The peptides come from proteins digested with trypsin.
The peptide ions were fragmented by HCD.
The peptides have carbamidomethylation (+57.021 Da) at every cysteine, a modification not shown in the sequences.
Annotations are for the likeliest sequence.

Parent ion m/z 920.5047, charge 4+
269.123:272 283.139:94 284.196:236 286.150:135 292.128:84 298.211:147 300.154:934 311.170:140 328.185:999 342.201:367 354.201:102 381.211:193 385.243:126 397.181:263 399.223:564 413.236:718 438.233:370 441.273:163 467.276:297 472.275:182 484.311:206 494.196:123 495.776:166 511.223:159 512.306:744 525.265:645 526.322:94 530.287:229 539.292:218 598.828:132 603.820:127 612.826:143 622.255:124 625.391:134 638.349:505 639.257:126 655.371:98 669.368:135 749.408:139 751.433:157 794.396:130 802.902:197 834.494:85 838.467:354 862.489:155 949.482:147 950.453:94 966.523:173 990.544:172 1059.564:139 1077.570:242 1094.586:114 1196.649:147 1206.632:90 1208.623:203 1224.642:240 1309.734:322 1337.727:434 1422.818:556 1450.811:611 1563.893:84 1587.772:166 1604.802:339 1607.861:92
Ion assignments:
* 381.211 = y(3) +FSK
* 438.233 = y(4) +G
* 525.265 = y(5) +S
* 638.349 = y(6) +L
* 751.433 = y(7) +I
* 838.467 = y(8) +S
* 966.523 = y(9) +Q
* 1094.586 = y(10) +Q
* 1208.623 = y(11) +N
* 1604.802 = y(15)
* 802.902 = y(15)++
* 328.185 = b(3) +VLD
* 441.273 = b(4) +L
* 512.306 = b(5) +A
* 625.391 = b(6) +I
* 1587.772 = y(15)-NH3
* 794.396 = y(15)-NH3++
* 484.311 = a(5)
* 269.123 = internal PGN
* 283.139 = internal PGQ
* 292.128 = internal SGF
* 298.211 = internal LAI
* 300.154 = internal DLA
* 311.170 = internal PVN
* 342.201 = internal LDL
* 397.181 = internal PGNQ
* 413.236 = internal LDLA
* 511.223 = internal PGNQN
Peptide candidates:
#1 VLDLAIPVNRPGQIQSFLLPGNQNQQSILSGFSK - 90%
Mods: none | Chemical formula: C165H268N46O49 | Monoisotopic mass: 3677.9893 Da | Bond coverage: 14 of 33 | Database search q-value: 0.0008 | Neutral mass: 3677.990 Da | Order not shown by the fragments: V1-D3, P7-L19, P20-Q23, F32-K34